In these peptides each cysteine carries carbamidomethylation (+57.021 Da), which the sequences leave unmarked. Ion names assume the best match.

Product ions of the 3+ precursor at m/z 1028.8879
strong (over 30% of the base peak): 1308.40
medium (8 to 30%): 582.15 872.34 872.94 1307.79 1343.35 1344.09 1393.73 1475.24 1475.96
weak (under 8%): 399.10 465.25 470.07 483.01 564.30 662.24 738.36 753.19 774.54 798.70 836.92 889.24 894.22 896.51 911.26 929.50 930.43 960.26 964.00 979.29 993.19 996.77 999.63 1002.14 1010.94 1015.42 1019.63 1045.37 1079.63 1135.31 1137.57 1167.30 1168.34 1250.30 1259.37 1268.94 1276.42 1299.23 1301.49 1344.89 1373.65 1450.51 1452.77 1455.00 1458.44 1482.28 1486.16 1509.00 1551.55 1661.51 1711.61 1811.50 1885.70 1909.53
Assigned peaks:
* 1308.40 = y24++
* 872.94 = y24+++
* 1344.09 = y25++ +A
* 1393.73 = y26++ +V
* 399.10 = b4+
* 470.07 = b5+ +A
* 911.26 = b17++
* 1010.94 = b19++ +AE
* 1299.23 = y24-H2O++
* 1002.14 = b19-H2O++
Suggested sequence: LADVAPTMLDLLNVEKPAEM(ox)TGESLIVKA
Probability correct: 85%
Could also be: LADVAPTM(ox)LDLLNVEKPAEMTGESLIVKA - 5%
PTMs: oxidation on M20; Theoretical neutral mass: 3083.6134 Da; Error: +9.2 ppm; Share of listed intensity explained: 39%; Protein: 2,3-bisphosphoglycerate-independent phosphoglycerate mutase (gpmI, A0A2T5IN72); Residues: 482-510; Species: Trichococcus patagoniensis; Neutral mass: 3083.642 Da

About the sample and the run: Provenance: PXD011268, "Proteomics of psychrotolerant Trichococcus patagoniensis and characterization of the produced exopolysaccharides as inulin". Sample species: Trichococcus patagoniensis. Recorded for this sample: strain: DSM 18806T; material: cells; treatment: growth at 0 °C; extract: French press lysate, in-gel tryptic digest; fraction: gel slice b. enzyme=trypsin. MS/MS on LTQ Orbitrap, fragmentation by CID. Low-resolution MS/MS; allow 0.5 m/z on fragment masses.